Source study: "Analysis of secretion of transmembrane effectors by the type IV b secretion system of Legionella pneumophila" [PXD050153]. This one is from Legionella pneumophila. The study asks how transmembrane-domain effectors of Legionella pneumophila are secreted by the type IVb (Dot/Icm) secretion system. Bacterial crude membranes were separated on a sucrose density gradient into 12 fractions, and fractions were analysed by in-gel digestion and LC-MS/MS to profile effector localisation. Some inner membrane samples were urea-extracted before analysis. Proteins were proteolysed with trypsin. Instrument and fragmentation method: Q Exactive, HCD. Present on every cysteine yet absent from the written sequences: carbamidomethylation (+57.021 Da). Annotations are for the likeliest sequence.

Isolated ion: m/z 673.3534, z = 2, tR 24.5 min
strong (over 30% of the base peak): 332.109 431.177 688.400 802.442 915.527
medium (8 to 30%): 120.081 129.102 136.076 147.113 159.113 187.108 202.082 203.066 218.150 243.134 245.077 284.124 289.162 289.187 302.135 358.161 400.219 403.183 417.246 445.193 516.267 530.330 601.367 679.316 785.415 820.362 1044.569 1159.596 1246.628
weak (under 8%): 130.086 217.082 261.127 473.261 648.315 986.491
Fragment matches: y1 = 147.113; y2 = 218.150; y3 = 289.187; y4 = 417.246; y5 = 530.330; y6 = 601.367; y7 = 688.400; y8 = 802.442; y9 = 915.527; y10 = 1044.569; y11 = 1159.596; y12 = 1246.628; b2 = 187.108; b3 = 302.135; b4 = 431.177; y1-H2O = 129.102; y1-NH3 = 130.086; y4-NH3 = 400.219; y8-NH3 = 785.415; b3-H2O = 284.124; a2 = 159.113; a4 = 403.183; int. NS = 202.082; int. SD = 203.066; int. DE-CO = 217.082; int. EI = 243.134; int. DE = 245.077; int. SDE = 332.109; int. DEI = 358.161; int. SDEI = 445.193
Sequence: VSDEINSALQAAK, probability 99%
Modified residues: none
Chemical formula: C56H96N16O22
Theoretical neutral mass: 1344.6885 Da
Precursor mass error: +2.8 ppm
Matched intensity: 88%
Order taken from the database: none